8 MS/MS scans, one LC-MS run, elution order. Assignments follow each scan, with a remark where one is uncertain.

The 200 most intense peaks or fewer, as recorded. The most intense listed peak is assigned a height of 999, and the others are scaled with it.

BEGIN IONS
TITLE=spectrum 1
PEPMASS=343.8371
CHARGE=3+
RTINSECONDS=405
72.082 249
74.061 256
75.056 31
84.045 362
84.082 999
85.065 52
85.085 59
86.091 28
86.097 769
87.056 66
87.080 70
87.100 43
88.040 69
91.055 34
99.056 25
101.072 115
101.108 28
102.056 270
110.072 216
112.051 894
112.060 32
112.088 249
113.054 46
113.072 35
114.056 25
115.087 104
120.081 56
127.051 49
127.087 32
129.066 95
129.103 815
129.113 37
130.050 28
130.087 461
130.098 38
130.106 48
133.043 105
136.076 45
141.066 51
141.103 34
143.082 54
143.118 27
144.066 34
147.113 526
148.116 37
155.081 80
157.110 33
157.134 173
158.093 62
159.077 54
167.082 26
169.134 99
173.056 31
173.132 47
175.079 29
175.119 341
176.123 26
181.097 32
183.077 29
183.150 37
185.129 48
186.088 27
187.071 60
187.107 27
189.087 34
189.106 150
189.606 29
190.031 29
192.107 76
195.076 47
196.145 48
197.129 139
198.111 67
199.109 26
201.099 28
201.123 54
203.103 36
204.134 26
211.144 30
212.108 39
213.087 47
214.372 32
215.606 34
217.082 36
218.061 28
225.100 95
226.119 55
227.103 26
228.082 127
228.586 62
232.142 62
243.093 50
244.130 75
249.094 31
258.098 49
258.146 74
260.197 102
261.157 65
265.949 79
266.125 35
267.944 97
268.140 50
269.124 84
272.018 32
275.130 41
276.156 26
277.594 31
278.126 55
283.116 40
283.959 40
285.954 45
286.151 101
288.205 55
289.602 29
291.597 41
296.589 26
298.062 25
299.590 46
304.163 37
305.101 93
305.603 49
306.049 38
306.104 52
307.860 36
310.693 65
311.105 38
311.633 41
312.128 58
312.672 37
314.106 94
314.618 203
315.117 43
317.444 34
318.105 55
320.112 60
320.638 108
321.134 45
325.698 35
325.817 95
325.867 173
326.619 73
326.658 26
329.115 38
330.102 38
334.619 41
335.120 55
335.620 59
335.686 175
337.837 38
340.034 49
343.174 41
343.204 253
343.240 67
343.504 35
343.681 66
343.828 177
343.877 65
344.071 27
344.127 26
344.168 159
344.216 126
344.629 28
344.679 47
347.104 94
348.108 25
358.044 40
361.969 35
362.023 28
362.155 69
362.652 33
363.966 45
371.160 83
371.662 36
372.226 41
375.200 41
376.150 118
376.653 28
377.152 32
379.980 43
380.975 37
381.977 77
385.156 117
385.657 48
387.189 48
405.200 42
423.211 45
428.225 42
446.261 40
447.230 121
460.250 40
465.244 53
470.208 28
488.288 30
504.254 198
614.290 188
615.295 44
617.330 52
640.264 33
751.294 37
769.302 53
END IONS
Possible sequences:
1. ERHC(cam)GELK with an M+1 precursor - 95%
Mods: carbamidomethylation on C4
Taxon: Homo sapiens
Measured neutral mass: 1028.489 Da (M+1 peak)
Ion assignments: y1++ (74.06); imm(E-H2O) (84.05); imm(K-NH3) (84.08); imm(K-NH3) iso1 (85.09); imm(L/I) (86.10); imm(L/I) iso1 (87.10); imm(K) (101.11); a1 (102.06); imm(H) (110.07); imm(R-NH3) (112.09); y1-H2O (129.10); imm(R) (129.11); y1-NH3 (130.09); imm(C(cam)) (133.04); y1 (147.11); y1 iso1 (148.12); b3-H2O++ (203.10); b3++ (212.11); y2 (260.20); b2-H2O (268.14); b2-NH3 (269.12); b4-H2O++ (283.12); b2 (286.15); b5-H2O++ (311.63); b5++ (320.64); precursor+++ (343.50); int. C(cam)GE (347.10); int. C(cam)GE iso1 (348.11); b6-H2O++ (376.15); b6-H2O++ iso1 (376.65); b6++ (385.16); b6++ iso1 (385.66); b3-H2O (405.20); b3 (423.21); y4 (446.26); b5 (640.26); b6-H2O (751.29); b6 (769.30)

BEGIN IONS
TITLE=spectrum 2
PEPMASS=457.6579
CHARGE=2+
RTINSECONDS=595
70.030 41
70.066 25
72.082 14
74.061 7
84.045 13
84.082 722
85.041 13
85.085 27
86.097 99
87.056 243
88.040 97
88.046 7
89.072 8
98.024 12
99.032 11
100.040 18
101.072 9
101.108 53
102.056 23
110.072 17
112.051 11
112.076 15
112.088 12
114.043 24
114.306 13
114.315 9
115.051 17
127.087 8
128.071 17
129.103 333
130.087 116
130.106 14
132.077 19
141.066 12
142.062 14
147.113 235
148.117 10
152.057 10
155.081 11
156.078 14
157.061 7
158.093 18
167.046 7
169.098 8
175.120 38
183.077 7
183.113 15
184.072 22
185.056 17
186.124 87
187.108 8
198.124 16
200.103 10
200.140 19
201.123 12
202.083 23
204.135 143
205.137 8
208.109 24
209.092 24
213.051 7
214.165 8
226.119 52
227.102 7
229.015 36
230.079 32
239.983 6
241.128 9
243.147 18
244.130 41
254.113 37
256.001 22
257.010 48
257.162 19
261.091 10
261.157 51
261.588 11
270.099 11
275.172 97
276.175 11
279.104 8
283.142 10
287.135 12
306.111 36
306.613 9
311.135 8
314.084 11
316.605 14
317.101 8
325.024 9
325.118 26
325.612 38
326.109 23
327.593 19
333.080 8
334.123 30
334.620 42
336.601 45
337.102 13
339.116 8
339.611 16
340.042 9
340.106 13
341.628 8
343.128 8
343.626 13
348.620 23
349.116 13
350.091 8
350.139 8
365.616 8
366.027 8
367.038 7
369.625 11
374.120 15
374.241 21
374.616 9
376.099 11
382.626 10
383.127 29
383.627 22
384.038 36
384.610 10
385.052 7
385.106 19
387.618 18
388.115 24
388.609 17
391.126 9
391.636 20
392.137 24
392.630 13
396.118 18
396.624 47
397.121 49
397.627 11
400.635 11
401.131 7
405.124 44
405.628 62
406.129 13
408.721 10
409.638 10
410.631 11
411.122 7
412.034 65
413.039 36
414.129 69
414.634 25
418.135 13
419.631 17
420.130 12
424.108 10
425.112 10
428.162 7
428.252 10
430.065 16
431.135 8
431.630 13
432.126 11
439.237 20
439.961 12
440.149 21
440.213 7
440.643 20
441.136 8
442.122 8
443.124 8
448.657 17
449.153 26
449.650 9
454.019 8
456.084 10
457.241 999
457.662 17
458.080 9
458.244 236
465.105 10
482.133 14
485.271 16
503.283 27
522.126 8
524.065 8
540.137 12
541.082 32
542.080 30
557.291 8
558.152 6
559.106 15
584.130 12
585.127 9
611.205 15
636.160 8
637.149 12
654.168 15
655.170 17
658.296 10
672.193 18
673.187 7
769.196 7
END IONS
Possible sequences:
1. NDEELNK and an iron(III) ion in place of three protons (+52.911 Da), position not fixed by the fragments - 90%
Measured neutral mass: 913.301 Da
Ion assignments: imm(E-H2O) (84.05); imm(K-NH3) (84.08); imm(K-NH3) iso1 (85.09); imm(L/I) (86.10); a1 (87.06); imm(D) (88.04); imm(K) (101.11); imm(E) (102.06); y1-H2O (129.10); y1-NH3 (130.09); y1-H2O iso1 (130.11); y1 (147.11); y1 iso1 (148.12); a2 (202.08); b2-NH3 (213.05); b2 (230.08); y2-H2O (243.15); y2-NH3 (244.13); y2 (261.16); y5-H2O++ (334.12); y5++ (343.13); y3 (374.24); a3 (384.04); y6-H2O++ (391.64); y6++ (400.64); b3 (412.03); b3 iso1 (413.04); precursor-H2O++ (448.66); precursor++ (457.66); y4-H2O (485.27); y4 (503.28); b4 (541.08); b5-H2O (636.16); b5 (654.17)

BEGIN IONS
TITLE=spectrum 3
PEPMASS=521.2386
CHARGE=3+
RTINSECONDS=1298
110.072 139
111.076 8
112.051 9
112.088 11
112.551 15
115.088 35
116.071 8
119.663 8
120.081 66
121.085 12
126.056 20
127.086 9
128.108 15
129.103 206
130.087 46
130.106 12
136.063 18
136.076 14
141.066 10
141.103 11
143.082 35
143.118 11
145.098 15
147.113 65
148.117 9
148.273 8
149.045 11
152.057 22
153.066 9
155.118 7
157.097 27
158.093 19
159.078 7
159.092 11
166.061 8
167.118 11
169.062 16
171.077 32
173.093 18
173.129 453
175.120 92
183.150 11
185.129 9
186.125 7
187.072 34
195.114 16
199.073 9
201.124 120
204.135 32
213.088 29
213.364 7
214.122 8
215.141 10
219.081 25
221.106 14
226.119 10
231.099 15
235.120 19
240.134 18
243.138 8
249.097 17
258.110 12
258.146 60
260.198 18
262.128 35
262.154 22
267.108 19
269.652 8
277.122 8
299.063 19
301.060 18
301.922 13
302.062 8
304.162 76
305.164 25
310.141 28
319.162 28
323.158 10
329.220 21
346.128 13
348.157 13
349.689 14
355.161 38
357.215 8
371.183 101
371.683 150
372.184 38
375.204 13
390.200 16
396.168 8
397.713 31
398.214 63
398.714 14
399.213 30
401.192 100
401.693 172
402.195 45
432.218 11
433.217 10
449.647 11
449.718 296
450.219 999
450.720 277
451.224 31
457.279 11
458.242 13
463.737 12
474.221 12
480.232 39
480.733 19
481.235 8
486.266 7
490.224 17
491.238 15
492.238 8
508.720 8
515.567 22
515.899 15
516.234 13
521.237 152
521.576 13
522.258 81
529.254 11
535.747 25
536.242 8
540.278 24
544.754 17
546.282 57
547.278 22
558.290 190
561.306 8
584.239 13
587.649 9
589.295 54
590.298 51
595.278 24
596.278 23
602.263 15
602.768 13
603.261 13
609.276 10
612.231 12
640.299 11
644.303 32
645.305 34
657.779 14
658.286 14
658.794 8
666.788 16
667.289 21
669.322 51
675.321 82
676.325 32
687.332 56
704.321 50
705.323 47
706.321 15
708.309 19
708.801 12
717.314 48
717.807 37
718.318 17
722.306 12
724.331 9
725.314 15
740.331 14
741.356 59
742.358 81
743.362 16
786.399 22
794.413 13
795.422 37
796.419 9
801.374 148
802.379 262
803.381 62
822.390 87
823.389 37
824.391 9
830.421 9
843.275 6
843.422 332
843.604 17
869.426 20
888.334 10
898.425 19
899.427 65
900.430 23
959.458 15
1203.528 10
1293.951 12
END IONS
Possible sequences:
1. KTEDEHFEFHSR - 90%
Mods: none
Taxon: Homo sapiens
Measured neutral mass: 1560.694 Da
Ion assignments: imm(H) (110.07); imm(H) iso1 (111.08); imm(R-NH3) (112.09); imm(F) (120.08); imm(F) iso1 (121.09); y1-NH3 (158.09); y1 (175.12); y2 (262.15); b4 (474.22); y7++ (480.23); y7++ iso1 (480.73); y7++ iso2 (481.24); b8++ (508.72); precursor-NH3+++ (515.57); precursor-NH3+++ iso1 (515.90); precursor-NH3+++ iso2 (516.23); y4-NH3 (529.25); y8-H2O++ (535.75); y8++ (544.75); y4 (546.28); y9++ (602.26); y9++ iso1 (602.77); y10-H2O++ (657.78); y10-H2O++ iso1 (658.29); y10-H2O++ iso2 (658.79); y10++ (666.79); y10++ iso1 (667.29); y5 (675.32); y5 iso1 (676.33); y11-H2O++ (708.31); y11-NH3++ (708.80); y11++ (717.31); b6-H2O (722.31); b6 (740.33); y6 (822.39); y6 iso1 (823.39); y6 iso2 (824.39); y7 (959.46); y9 (1203.53)

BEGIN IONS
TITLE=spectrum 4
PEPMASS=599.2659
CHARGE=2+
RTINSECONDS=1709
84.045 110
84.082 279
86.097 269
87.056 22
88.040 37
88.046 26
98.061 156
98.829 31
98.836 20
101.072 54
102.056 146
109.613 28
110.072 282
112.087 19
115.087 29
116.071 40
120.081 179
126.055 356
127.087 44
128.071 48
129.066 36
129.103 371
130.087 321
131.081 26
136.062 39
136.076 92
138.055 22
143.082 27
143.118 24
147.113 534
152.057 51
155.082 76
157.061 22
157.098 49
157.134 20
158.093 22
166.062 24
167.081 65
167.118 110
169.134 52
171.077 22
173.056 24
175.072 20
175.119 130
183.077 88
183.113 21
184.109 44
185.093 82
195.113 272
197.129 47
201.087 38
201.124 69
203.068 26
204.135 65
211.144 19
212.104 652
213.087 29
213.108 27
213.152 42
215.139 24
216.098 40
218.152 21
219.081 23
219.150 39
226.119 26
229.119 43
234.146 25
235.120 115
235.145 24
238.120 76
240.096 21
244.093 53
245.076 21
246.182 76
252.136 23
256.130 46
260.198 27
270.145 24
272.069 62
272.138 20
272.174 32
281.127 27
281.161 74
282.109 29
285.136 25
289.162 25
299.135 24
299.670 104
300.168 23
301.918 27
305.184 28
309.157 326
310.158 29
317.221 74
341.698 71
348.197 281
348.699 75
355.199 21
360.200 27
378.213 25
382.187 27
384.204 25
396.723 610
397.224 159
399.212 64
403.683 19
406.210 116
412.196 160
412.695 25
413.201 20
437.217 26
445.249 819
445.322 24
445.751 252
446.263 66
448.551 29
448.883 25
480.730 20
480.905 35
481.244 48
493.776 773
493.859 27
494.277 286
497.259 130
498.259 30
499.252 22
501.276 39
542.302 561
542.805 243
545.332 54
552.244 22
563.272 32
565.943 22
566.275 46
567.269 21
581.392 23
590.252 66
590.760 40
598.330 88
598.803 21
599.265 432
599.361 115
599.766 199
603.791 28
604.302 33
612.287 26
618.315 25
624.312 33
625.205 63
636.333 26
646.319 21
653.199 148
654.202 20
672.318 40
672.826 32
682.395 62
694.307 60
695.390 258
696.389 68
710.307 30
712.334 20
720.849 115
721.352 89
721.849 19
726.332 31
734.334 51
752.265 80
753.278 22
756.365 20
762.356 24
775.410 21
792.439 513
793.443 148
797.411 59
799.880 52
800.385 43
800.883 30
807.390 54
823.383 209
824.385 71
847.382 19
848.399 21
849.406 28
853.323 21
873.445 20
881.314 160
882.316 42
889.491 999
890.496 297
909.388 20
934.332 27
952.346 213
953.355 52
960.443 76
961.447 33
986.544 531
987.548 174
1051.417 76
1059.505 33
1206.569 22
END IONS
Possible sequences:
1. C(pyrocam)GAEDHVEAVK - 70%
2. other - 30%
Measured neutral mass: 1196.517 Da
Ion assignments: imm(E-H2O) (84.05); imm(K-NH3) (84.08); imm(D) (88.04); imm(E) (102.06); imm(H) (110.07); y1-H2O (129.10); y1-NH3 (130.09); y1 (147.11); y2 (246.18); b3 (272.07); y3 (317.22); y6++ (341.70); y7++ (399.21); y4 (446.26); y9++ (499.25); y5 (545.33); precursor-H2O++ (590.25); precursor++ (599.27); precursor++ iso1 (599.77); a6 (625.21); b6 (653.20); b6 iso1 (654.20); y6 (682.40); b7 (752.27); y7 (797.41); b8 (881.31); b8 iso1 (882.32); b9-H2O (934.33); b9 (952.35); b9 iso1 (953.36); b10 (1051.42)

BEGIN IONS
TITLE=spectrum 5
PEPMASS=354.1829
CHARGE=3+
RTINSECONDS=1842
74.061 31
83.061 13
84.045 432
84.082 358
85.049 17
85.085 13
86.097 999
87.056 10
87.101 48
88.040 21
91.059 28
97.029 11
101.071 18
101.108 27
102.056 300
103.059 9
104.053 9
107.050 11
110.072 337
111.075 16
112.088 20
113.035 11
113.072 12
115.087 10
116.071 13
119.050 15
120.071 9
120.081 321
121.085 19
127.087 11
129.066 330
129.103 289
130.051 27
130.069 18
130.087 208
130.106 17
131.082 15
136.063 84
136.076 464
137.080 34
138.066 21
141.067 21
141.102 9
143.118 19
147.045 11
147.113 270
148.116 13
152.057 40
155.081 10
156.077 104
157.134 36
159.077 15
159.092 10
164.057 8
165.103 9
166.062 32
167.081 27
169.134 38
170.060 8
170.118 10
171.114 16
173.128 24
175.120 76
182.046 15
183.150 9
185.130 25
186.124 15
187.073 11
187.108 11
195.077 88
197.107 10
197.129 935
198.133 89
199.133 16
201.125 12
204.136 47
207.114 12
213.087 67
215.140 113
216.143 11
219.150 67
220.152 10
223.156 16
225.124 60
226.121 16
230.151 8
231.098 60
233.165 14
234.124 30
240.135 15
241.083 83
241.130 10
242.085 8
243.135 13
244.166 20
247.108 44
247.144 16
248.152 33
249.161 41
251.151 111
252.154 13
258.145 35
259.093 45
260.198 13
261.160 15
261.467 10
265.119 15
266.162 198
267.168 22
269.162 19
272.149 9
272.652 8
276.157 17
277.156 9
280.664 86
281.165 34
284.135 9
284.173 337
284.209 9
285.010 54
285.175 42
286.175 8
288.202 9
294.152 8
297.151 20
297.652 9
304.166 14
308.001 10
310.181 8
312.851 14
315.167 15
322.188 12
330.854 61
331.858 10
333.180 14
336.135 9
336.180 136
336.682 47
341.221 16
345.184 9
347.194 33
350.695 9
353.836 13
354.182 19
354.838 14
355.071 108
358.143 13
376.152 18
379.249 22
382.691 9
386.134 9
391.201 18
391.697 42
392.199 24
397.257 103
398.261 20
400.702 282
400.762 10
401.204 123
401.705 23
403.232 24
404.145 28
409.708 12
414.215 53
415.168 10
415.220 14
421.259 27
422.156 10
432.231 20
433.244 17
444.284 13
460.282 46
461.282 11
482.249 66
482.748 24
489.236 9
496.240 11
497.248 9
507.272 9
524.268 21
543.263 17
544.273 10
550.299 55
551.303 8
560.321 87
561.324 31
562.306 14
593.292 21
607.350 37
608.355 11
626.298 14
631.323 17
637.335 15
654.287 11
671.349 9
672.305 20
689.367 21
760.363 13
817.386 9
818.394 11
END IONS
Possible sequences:
1. EIEEYIHK - 98%
Mods: none
Taxon: Homo sapiens
Measured neutral mass: 1059.527 Da
Ion assignments: y1++ (74.06); imm(E-H2O) (84.05); imm(K-NH3) (84.08); imm(E-H2O) iso1 (85.05); imm(K-NH3) iso1 (85.09); imm(L/I) (86.10); imm(L/I) iso1 (87.10); imm(K) (101.11); a1 (102.06); a1 iso1 (103.06); imm(H) (110.07); imm(H) iso1 (111.08); y1-H2O (129.10); y1-NH3 (130.09); imm(Y) (136.08); imm(Y) iso1 (137.08); y1 (147.11); y1 iso1 (148.12); y3++ (199.13); a2 (215.14); a2 iso1 (216.14); int. IH-CO (223.16); b2-H2O (225.12); int. EE-CO (231.10); int. EE-H2O (241.08); int. EE-H2O iso1 (242.09); b2 (243.14); int. YI-CO (249.16); int. IH (251.15); int. IH iso1 (252.15); int. EE (259.09); y2-H2O (266.16); y2-H2O iso1 (267.17); y4-NH3++ (272.15); int. YI (277.16); y4++ (280.66); y4++ iso1 (281.17); y2 (284.17); y2 iso1 (285.18); y2 iso2 (286.18); y5-H2O++ (336.18); y5-H2O++ iso1 (336.68); y5++ (345.18); precursor+++ (354.18); y3-H2O (379.25); y3 (397.26); y3 iso1 (398.26); y6-H2O++ (400.70); y6-H2O++ iso1 (401.20); y6-H2O++ iso2 (401.71); int. EEY-H2O (404.15); y6++ (409.71); int. YIH (414.22); int. YIH iso1 (415.22); int. EEY (422.16); y4 (560.32); y4 iso1 (561.32); y5-H2O (671.35); y5 (689.37)

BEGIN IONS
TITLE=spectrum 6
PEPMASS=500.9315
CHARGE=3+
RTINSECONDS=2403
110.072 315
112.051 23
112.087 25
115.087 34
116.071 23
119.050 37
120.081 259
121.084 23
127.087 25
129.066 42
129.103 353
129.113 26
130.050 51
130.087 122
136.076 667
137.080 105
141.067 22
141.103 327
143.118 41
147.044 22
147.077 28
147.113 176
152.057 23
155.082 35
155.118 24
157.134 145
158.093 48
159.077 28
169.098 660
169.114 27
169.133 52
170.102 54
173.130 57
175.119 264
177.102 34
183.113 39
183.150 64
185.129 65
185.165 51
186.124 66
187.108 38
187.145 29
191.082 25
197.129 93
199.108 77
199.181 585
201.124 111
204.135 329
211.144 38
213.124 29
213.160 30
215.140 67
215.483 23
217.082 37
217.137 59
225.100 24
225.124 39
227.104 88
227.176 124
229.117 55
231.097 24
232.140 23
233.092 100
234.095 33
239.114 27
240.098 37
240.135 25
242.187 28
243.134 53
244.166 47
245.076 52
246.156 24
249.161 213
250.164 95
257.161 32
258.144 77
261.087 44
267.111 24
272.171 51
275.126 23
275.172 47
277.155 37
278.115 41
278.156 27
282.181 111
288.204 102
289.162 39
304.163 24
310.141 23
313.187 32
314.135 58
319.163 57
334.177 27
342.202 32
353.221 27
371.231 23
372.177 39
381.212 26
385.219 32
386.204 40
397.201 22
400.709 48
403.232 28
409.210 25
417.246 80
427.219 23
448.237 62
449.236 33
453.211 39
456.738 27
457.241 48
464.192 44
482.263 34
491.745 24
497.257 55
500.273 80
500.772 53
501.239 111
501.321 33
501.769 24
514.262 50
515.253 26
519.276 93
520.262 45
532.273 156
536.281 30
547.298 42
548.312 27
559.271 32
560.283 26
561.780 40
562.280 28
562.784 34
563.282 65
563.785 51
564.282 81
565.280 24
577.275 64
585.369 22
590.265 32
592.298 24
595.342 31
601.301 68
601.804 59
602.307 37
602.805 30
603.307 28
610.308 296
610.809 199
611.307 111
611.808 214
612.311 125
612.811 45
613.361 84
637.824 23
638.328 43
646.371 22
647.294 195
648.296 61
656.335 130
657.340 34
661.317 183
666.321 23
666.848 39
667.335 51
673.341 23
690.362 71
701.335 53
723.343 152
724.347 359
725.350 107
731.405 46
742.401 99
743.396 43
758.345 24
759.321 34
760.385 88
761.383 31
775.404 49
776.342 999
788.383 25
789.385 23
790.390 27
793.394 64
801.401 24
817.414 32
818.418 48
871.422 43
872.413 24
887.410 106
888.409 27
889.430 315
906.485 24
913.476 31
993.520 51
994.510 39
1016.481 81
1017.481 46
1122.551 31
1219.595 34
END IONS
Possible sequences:
1. PALPESLHHSLDGK - 99%
Mods: none
Taxon: Homo sapiens
Measured neutral mass: 1499.773 Da
Ion assignments: imm(H) (110.07); y1-H2O (129.10); y1-NH3 (130.09); a2 (141.10); y1 (147.11); b2 (169.10); b2 iso1 (170.10); y2-H2O (186.12); y2-NH3 (187.11); y2 (204.14); b3 (282.18); int. PES (314.14); y3 (319.16); y7++ (397.20); int. LPES (427.22); int. HSLD (453.21); y9++ (497.26); y5 (519.28); y10++ (561.78); y10++ iso1 (562.28); y10++ iso2 (562.78); y11-H2O++ (601.30); y11-H2O++ iso1 (601.80); y11-H2O++ iso2 (602.31); y11-H2O++ iso3 (602.81); y11++ (610.31); y11++ iso1 (610.81); y11++ iso2 (611.31); y6-H2O (638.33); y6 (656.34); y6 iso1 (657.34); y12++ (666.85); int. PESLHH (701.34); y7 (793.39); y8 (906.49); y9 (993.52); y10 (1122.55); y11 (1219.60)

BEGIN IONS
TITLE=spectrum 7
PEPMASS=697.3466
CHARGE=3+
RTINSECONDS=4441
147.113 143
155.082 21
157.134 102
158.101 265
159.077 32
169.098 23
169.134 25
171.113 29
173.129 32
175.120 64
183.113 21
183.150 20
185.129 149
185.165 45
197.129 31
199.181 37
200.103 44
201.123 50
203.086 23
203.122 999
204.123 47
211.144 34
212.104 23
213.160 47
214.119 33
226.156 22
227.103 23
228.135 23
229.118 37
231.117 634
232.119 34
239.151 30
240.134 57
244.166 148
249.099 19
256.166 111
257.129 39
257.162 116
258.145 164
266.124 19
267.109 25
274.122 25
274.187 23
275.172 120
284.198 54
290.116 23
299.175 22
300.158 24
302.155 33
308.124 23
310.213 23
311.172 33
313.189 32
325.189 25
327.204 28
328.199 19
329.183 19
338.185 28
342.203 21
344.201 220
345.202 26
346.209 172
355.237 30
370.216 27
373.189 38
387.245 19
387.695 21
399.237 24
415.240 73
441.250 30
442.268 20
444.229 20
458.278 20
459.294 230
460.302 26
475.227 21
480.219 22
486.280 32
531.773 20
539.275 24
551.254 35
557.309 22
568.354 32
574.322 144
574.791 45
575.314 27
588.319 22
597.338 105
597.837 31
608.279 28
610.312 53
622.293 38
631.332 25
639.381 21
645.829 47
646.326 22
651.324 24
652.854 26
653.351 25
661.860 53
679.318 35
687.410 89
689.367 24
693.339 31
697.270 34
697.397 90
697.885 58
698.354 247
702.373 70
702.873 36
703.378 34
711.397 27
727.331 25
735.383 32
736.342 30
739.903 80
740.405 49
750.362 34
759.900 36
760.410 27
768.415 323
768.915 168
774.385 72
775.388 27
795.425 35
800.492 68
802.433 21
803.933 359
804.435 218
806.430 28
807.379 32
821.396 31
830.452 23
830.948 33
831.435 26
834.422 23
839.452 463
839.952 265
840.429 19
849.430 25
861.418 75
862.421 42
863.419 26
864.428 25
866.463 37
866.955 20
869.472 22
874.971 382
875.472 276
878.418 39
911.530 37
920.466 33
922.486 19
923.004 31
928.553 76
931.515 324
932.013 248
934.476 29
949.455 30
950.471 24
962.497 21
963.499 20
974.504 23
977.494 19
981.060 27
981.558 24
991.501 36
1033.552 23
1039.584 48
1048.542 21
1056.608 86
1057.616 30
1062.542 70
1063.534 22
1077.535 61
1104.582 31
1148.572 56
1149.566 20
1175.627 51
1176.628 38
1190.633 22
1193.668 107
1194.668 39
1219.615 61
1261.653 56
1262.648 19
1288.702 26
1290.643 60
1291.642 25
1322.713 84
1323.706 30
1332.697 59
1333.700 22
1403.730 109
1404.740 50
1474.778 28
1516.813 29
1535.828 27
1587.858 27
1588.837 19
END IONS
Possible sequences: unknown
Measured neutral mass: 2089.018 Da

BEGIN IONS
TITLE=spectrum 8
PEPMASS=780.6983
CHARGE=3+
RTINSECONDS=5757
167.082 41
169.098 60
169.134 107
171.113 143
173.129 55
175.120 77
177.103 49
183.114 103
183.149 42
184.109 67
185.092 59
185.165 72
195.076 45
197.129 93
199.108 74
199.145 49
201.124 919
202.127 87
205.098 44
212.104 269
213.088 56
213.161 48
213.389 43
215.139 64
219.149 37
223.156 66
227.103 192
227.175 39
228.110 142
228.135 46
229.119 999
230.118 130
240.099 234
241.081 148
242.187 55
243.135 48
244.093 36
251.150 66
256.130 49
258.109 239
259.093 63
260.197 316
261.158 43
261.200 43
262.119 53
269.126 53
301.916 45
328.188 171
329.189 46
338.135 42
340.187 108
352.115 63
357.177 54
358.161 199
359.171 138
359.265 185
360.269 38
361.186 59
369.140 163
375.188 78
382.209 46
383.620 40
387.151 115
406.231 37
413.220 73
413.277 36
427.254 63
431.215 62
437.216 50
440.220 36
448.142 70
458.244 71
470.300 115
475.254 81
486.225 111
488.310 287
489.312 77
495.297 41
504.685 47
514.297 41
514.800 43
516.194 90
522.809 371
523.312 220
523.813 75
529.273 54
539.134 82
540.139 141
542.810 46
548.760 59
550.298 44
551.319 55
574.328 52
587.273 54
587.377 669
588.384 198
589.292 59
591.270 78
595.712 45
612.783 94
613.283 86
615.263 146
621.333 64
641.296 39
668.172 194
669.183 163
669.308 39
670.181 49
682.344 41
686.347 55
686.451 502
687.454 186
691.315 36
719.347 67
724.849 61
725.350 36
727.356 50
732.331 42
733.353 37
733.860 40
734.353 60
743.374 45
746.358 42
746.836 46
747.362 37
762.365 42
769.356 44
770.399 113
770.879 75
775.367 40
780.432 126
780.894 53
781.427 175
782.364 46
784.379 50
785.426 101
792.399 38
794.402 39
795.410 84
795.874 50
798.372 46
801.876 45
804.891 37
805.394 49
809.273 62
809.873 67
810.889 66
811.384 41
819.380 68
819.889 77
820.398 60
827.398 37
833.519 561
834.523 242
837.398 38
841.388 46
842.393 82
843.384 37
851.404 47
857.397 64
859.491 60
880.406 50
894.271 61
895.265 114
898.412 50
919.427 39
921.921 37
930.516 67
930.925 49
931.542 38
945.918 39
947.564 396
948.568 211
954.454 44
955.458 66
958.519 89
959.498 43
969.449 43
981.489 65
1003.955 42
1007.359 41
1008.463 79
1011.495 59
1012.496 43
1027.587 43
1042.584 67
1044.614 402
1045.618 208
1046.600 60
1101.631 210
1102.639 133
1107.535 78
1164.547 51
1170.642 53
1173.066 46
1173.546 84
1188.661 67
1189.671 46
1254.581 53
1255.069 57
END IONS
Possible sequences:
1. VEEQEPELTSTPNFVVEVIK + an iron(III) ion in place of three protons (+52.911 Da) (site open) - 90%
Taxon: Homo sapiens
Measured neutral mass: 2339.073 Da
Ion assignments: int. TP-CO (171.11); int. PN-CO (184.11); int. VI-CO (185.17); int. LT-H2O (197.13); int. TP (199.11); int. VV (199.15); a2 (201.12); a2 iso1 (202.13); int. PN (212.10); int. VI (213.16); int. LT (215.14); int. PE (227.10); b2 (229.12); int. EQ-H2O (240.10); int. EE-H2O (241.08); y2-H2O (242.19); int. EL (243.14); int. EQ (258.11); int. EE (259.09); y2 (260.20); y2 iso1 (261.20); int. NF (262.12); int. VVE (328.19); int. VVE iso1 (329.19); int. PEL (340.19); b3 (358.16); int. PNF (359.17); y3 (359.27); y3 iso1 (360.27); int. NFV (361.19); int. EEQ-H2O (369.14); int. EEQ (387.15); int. VVEV (427.25); int. ELTS (431.22); int. PNFV (458.24); y4-H2O (470.30); int. FVVE (475.25); b4 (486.23); y4 (488.31); y4 iso1 (489.31); y9-NH3++ (514.30); y9-NH3++ iso1 (514.80); y9++ (522.81); y9++ iso1 (523.31); y9++ iso2 (523.81); y5 (587.38); y5 iso1 (588.38); b5 (668.17); y6 (686.45); y6 iso1 (687.45); y7 (833.52); y7 iso1 (834.52); b7 (894.27); y16-NH3++ (919.43); y8-NH3 (930.52); y8 (947.56); y8 iso1 (948.57); b8 (1007.36); y9-NH3 (1027.59); y9 (1044.61); y9 iso1 (1045.62)

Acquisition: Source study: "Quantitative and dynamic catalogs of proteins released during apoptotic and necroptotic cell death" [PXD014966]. This sample is of Homo sapiens origin. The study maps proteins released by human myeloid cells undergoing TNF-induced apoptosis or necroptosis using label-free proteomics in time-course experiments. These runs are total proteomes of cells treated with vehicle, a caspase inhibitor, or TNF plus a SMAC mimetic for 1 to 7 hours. Recorded for this sample: time: 1 h; method: label-free. Proteolysis: trypsin. Fragmentation: HCD.